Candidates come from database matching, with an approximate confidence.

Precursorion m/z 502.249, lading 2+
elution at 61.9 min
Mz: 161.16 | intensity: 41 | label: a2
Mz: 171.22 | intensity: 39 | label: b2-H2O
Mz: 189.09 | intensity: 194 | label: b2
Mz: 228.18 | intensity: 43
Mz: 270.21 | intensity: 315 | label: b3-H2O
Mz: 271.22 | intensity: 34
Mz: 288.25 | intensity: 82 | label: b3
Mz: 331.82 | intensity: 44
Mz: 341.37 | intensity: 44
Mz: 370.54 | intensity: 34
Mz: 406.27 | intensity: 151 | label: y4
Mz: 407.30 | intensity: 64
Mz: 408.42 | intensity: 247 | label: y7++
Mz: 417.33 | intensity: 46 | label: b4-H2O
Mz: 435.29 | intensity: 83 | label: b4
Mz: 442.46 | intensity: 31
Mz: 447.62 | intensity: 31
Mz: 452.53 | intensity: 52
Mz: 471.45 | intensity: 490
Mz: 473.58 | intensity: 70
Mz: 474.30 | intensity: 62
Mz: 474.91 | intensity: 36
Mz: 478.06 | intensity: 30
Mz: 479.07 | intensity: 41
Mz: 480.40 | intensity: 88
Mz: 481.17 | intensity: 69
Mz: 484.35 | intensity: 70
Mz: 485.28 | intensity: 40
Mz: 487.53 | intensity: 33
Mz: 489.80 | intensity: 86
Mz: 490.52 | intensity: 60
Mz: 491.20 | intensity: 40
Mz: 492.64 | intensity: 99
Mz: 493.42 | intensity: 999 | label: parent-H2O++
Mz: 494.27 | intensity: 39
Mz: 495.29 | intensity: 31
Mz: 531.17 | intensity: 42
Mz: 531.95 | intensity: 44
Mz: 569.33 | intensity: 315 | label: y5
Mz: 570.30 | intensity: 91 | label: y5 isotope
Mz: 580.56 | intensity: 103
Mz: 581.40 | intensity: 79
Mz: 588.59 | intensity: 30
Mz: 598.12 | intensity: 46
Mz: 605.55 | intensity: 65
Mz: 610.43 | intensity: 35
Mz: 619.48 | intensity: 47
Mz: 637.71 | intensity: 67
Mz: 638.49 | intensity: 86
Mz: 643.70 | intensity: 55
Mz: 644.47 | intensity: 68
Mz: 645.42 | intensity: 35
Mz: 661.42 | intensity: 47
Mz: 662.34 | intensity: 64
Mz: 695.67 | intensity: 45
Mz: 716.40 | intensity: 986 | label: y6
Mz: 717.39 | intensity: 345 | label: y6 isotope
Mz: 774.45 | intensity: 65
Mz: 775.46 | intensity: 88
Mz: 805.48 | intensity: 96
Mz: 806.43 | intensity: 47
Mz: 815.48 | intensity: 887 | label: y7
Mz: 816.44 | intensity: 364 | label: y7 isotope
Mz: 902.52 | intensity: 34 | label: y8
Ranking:
* TSVFYGMAK	99%
Mods: none; Chemical formula: C46H70N10O13S; Theoretical neutral mass: 1002.4845 Da; Bond coverage: 5 of 8; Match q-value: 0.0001; Precursor neutral mass: 1002.483 Da; Order not fixed by the main ion series: G6-K9

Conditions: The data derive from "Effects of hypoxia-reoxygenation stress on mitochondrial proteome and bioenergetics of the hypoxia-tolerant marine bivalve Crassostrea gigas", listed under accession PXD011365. Organism(s): Magallana gigas. Cleavage enzyme: trypsin. Ions fragmented via CID. The fragment scans are low resolution (about ±0.5 m/z).